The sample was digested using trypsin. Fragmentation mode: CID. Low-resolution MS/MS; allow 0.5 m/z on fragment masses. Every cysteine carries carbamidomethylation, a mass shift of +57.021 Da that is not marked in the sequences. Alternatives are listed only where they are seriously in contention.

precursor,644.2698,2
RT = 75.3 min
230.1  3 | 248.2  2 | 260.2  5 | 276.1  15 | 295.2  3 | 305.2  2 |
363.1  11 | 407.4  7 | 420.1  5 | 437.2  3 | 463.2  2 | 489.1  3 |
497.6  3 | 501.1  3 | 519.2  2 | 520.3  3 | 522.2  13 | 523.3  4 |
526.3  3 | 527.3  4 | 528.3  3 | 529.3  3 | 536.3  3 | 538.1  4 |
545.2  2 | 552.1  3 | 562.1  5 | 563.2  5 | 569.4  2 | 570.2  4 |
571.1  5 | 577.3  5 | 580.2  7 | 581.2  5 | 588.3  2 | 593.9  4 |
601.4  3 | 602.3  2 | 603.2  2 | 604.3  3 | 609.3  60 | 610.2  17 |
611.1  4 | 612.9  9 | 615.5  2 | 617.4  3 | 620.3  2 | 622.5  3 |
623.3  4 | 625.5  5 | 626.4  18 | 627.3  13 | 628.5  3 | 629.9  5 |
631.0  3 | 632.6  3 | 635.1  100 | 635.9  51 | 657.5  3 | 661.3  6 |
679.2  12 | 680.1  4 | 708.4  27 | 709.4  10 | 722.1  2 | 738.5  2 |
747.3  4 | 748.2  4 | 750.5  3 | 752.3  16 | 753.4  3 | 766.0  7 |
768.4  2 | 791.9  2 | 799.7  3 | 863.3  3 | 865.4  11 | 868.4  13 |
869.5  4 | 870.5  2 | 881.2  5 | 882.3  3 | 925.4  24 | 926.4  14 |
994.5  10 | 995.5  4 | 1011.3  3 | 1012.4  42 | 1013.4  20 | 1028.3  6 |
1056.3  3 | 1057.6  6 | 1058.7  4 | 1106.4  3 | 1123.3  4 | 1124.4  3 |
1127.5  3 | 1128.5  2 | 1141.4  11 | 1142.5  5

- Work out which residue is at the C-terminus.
  Lysine, symbol K.

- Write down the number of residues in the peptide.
  The peptide has 11 residues.

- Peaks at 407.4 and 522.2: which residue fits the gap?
  The residue matching the gap of 114.8 is aspartate (D), residue mass 115.0.

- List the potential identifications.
  CDSGCVSDFIK, secure

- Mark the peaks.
  y2: 260.2
b2: 276.1
b3: 363.1
y3: 407.4
b4: 420.1
y4: 522.2
y4 isotope: 523.3
b5-H2O: 562.1
b5: 580.2
y5: 609.3
y5 isotope: 610.2
p-H2O++: 635.1
b6-H2O: 661.3
b6: 679.2
b6 isotope: 680.1
y6: 708.4
y6 isotope: 709.4
b7-H2O: 748.2
b8-H2O: 863.3
y7: 868.4
y7 isotope: 869.5
b8: 881.2
b8 isotope: 882.3
y8: 925.4
y8 isotope: 926.4
y9-H2O: 994.5
y9: 1012.4
y9 isotope: 1013.4
b9: 1028.3
y10: 1127.5
y10 isotope: 1128.5
b10: 1141.4
b10 isotope: 1142.5

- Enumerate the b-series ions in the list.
  b2, b3, b4, b5, b6, b8, b9 and b10.

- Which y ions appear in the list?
  y2, y3, y4, y5, y6, y7, y8, y9 and y10.